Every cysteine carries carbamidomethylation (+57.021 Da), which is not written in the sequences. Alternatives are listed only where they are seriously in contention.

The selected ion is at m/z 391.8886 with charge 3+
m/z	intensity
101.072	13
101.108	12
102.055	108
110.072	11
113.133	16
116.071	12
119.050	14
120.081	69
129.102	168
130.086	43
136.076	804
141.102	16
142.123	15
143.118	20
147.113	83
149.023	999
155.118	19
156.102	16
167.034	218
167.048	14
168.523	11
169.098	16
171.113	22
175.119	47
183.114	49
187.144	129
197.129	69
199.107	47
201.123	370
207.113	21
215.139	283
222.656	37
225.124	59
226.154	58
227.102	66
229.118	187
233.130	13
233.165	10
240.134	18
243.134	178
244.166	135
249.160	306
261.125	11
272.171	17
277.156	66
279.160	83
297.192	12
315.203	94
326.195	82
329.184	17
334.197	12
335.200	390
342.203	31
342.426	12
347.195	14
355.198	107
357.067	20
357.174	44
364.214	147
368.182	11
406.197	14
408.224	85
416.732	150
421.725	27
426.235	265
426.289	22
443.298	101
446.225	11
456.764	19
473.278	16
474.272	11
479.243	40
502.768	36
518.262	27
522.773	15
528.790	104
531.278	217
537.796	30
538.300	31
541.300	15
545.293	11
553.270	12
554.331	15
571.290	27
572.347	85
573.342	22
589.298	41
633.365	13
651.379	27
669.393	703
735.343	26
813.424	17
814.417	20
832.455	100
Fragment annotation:
147.113  y1 +K
244.166  y2 +P
315.203  y3 +A
443.298  y4 +K
669.393  y6 +PE
335.200  y6++
832.455  y7 +Y
416.732  y7++
473.278  y8++ +L
537.796  y9++ +E
229.118  b2 +VE
342.203  b3 +L
129.102  y1-H2O
130.086  y1-NH3
226.154  y2-H2O
297.192  y3-H2O
554.331  y5-H2O
651.379  y6-H2O
326.195  y6-H2O++
528.790  y9-H2O++
201.123  a2
141.102  internal-AP-CO
169.098  internal-AP
199.107  internal-PE-CO
215.139  internal-EL-CO
225.124  internal-EL-H2O
227.102  internal-PE
233.130  internal-YP-CO
243.134  internal-EL
249.160  internal-LY-CO
261.125  internal-YP
277.156  internal-LY
329.184  internal-EKA
355.198  internal-PEK
406.197  internal-ELY
426.235  internal-PEKA
518.262  internal-YPEK
101.108  immonium K
102.055  immonium E
136.076  immonium Y
538.300  y9++ iso1
Peptide: VELYPEKAPK
Certainty: very high
Runners-up: none in contention
PTMs: none; Elemental formula: C55H88N12O16; Explained intensity: 64%; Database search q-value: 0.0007; Protein: Peptidyl-prolyl cis-trans isomerase (C7S16_1275, A0AAW9D422); Stretches of unproven order: P5-E6

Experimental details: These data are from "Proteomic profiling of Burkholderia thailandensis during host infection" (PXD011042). Species in the dataset: Homo sapiens and Burkholderia thailandensis. The sample: extract: total lysate (input); fraction: gel band 9. The protein sample was treated with trypsin for digestion. Instrument used: Q Exactive.